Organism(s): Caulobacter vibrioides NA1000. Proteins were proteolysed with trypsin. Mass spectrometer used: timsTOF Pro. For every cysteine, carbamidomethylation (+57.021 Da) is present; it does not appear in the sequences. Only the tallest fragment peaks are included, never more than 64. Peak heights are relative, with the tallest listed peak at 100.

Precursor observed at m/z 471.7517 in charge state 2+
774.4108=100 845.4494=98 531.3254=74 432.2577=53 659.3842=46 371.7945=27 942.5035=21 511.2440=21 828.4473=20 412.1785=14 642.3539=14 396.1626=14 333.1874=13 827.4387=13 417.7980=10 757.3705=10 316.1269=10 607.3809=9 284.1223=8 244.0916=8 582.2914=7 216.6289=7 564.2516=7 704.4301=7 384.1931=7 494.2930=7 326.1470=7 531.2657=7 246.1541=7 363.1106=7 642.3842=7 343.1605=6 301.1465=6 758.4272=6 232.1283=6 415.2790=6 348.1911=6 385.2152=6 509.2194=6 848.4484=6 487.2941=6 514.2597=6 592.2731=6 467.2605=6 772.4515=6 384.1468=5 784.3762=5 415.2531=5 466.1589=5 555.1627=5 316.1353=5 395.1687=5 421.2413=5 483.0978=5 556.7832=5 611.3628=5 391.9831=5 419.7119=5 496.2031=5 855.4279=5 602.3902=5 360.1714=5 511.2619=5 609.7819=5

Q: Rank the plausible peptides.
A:
1. PADQVVSAR [almost certain, 99%]

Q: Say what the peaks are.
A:
  246.1541 y2
  333.1874 y3
  432.2577 y4
  216.6289 y4²⁺
  531.3254 y5
  659.3842 y6
  774.4108 y7
  845.4494 y8
  284.1223 b3
  412.1785 b4
  511.2440 b5
  642.3539 y6-NH3
  757.3705 y7-NH3
  827.4387 y8-H2O
  942.5035 prec
  244.0916 internal-DQ
  343.1605 internal-DQV

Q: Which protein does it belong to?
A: Polyferredoxin protein fixG (fixG, A0A0H3C861), residues 446 to 454.